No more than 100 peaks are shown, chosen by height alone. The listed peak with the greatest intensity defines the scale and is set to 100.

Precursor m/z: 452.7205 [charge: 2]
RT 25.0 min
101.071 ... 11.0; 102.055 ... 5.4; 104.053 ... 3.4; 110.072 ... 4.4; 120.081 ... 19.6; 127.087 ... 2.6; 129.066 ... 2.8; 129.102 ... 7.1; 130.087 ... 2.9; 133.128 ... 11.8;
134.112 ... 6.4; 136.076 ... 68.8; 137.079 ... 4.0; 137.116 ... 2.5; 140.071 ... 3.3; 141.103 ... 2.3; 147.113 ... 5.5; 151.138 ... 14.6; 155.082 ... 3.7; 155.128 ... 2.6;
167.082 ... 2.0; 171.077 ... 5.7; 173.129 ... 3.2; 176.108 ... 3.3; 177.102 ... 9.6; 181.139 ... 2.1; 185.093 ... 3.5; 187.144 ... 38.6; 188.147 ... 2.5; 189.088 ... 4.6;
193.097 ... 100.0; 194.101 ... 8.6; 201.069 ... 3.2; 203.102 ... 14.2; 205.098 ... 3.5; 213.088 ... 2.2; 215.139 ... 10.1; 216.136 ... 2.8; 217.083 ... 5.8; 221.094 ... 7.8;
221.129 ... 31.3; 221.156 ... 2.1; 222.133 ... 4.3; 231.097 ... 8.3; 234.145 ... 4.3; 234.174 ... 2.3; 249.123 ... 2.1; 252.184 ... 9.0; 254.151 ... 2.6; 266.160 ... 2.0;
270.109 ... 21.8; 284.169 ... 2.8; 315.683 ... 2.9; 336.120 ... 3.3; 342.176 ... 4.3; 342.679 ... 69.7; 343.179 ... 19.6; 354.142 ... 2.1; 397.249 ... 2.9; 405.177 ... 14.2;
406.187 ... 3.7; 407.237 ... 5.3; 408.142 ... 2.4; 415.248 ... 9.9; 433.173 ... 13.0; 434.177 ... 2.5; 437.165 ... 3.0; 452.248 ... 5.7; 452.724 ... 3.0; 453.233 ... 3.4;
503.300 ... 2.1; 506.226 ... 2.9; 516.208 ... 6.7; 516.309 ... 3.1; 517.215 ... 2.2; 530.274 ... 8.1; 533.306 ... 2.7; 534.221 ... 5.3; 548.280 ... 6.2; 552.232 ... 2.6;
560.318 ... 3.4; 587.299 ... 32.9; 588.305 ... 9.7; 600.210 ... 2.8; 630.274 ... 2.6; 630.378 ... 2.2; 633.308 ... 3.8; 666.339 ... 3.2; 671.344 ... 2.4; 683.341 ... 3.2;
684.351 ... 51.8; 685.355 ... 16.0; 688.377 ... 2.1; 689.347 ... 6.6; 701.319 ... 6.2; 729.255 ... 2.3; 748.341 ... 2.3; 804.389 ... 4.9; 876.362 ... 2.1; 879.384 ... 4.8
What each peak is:
internal PG-CO: 127.087
y1-H2O+: 133.128
y1-NH3+: 134.112
Y immonium: 136.076
Y immonium M+1: 137.079
y1+: 151.138
internal PG: 155.082
a2+: 193.097
a2+ M+1: 194.101
b2+: 221.094
y2-H2O+: 234.174
y2+: 252.184
internal PGD: 270.109
internal GDY: 336.120
y6++: 342.679
y6++ M+1: 343.179
y3+: 415.248
internal YPGD: 433.173
internal YPGD M+1: 434.177
internal GDYT: 437.165
precursor++: 452.724
y4+: 530.274
internal PGDYT: 534.221
y5+: 587.299
y5+ M+1: 588.305
y6-H2O+: 666.339
y6+: 684.351
y6+ M+1: 685.355
Candidate peptides:
#1 GYPGDYTK[Label:2H(4)] 0.99
Chemical formula: C41H53[2H]4N9O14; Calculated monoisotopic mass: 903.4276 Da; Bond coverage: 6 of 7; Protein: Trifunctional purine biosynthetic protein adenosine-3 (GART, P22102); Location: 343-350; Species: Homo sapiens; Measured neutral mass: 903.426 Da; Order not shown by the fragments: G1-Y2

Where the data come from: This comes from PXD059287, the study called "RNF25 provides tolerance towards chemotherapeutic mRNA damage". The sample was prepared from Homo sapiens. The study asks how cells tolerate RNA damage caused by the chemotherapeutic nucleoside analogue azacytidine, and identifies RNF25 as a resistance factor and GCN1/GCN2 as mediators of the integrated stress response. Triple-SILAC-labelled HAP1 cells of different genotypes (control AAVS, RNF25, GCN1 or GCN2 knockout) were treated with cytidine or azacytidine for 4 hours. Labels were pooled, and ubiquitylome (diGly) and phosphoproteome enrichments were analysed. Proteolysis: trypsin. For these measurements the instrument was Q Exactive Plus and fragmentation was done by HCD.